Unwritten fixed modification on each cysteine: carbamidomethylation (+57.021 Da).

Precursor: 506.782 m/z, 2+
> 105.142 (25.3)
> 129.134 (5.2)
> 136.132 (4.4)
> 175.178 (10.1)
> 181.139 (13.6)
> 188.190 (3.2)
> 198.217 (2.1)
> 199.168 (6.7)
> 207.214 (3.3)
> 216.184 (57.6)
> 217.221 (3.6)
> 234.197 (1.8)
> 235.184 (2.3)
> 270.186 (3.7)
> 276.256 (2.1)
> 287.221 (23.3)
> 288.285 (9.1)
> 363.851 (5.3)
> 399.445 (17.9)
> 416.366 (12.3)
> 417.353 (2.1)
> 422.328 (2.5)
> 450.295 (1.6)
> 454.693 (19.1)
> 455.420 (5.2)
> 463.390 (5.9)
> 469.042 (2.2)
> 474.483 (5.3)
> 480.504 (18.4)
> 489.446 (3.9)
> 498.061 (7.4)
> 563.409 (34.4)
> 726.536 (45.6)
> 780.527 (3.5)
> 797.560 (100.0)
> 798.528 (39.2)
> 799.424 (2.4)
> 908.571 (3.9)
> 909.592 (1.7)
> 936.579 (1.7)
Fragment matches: nothing assigned
Call: SQAYFKLR
Confidence in the match: 0.60
Other possibilities: none close
Measured neutral mass: 1011.549 Da

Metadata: Experimental condition: run type: standard. MS2 fragmentation method: HCD. These are synthetic peptides, not a digest.